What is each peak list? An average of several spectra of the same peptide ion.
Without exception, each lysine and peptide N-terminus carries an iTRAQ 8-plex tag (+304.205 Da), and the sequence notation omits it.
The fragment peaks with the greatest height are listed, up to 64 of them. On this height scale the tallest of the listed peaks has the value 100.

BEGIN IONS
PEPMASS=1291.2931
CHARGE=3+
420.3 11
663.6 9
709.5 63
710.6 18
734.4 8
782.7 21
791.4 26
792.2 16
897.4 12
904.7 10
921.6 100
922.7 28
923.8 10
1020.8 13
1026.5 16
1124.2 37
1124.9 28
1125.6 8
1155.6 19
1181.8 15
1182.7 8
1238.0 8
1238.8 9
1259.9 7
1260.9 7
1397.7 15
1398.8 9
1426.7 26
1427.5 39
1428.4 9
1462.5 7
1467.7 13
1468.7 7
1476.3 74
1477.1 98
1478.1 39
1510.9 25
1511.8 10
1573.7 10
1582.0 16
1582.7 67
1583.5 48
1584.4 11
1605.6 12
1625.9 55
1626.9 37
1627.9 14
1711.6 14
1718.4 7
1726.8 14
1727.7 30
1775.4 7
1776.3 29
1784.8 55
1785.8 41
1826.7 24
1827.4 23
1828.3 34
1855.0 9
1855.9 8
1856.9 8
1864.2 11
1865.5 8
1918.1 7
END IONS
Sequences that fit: {"DNEAYEEELLDYEEEDEKVPDSGNK": "99%"}
Bond coverage: 15 of 24 | Order taken from the database: N2-E3, E8-L9, Y12-E13, E14-D16, E17-K18, P20-D21, S22-N24
Matched peaks: {"921.6": "y6", "1476.3": "b19++", "709.5": "y4", "1625.9": "b22++ or b11", "1124.2": "y14++", "922.7": "y6 isotope", "1426.7": "b18++", "1510.9": "b10", "1155.6": "b7", "710.6": "y4 isotope", "1582.0": "y9", "1026.5": "b6", "1181.8": "y15++", "1397.7": "b9", "1711.6": "b24++", "1726.8": "y24++", "1020.8": "y7", "1605.6": "y22++", "897.4": "b5", "420.3": "b1", "1511.8": "b10 isotope", "904.7": "y6-NH3 or y11-H2O++", "663.6": "b3", "1398.8": "b9 isotope", "734.4": "b4", "1918.1": "b13"}

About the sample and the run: Source species: Arabidopsis thaliana. Spectra were acquired by CID fragmentation. MS2 resolution: low (0.5 m/z tolerance).